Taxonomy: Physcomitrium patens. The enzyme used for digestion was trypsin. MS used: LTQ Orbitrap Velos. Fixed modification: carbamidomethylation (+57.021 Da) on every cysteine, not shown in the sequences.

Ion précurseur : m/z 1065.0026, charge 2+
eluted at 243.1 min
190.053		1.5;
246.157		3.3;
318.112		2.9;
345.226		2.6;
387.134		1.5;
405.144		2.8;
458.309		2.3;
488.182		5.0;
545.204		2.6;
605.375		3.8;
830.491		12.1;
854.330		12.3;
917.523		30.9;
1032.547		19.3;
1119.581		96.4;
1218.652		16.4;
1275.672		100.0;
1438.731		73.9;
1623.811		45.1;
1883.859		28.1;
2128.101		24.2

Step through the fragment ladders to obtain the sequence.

The uncharged mass of the precursor at m/z 1065.0026 (2+) is 2127.991 Da.

Starting from water plus a proton (19.018), the y series reads from the C-terminus:
y2 246.157: +227.139 = possibly A + R, or L/I + N, or Q + V (order not shown)
y3 345.226: +99.069 = V
y4 458.309: +113.083 = L/I
y5 605.375: +147.066 = F
y7 830.491: +225.116 = possibly P + Q (order not shown)
y8 917.523: +87.032 = S
y9 1032.547: +115.024 = D
y10 1119.581: +87.034 = S
y11 1218.652: +99.071 = V
y12 1275.672: +57.020 = G
y13 1438.731: +163.059 = Y
y15 1623.811: +185.080 = possibly A + N, or G + Q (order not shown)
Subtract the last y ion from the whole peptide (MH+): 505.19 = a gap of unknown composition

Start at 1.007 (a proton) and follow the b series from the N-terminus:
b1 190.053: +189.046 = M(+15.99) with the terminal +42.01
b2 318.112: +128.059 = Q
b3 405.144: +87.032 = S
b(n) 854.330: +449.186 = a gap of unknown composition
b(n) 1883.859: +1029.529 = a gap of unknown composition
Subtracting water and the last b ion from MH+: 227.13 = possibly A + R, or L/I + N, or Q + V (order not shown)

Across the two ladders, b 405.144 to the complement of y 1623.811: 101.05 = T

Combined: (ac)-M(ox)QST(185.080 Da)YGVSDS(225.116 Da)FLV(227.139 Da). These steps give only the mass of each gap. Leu and Ile weigh the same, so both are written L.

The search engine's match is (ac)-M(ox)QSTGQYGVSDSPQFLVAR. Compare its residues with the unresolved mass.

GQ accounts for the 185.080 gap (calc. 185.080).
PQ accounts for the 225.116 gap (calc. 225.111).
AR accounts for the 227.139 gap (calc. 227.138).
Total: 2127.990 Da calculated, 2127.991 Da from the precursor.

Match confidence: 99%
Peak labels: 1275.672 -> y12, 1119.581 -> y10, 1438.731 -> y13, 1623.811 -> y15, 917.523 -> y8, 1883.859 -> b17, 1032.547 -> y9, 1218.652 -> y11, 854.330 -> b7, 830.491 -> y7, 488.182 -> b4-H2O, 605.375 -> y5, 246.157 -> y2, 318.112 -> b2, 405.144 -> b3, 545.204 -> b5-H2O, 345.226 -> y3, 458.309 -> y4, 387.134 -> b3-H2O, 190.053 -> b1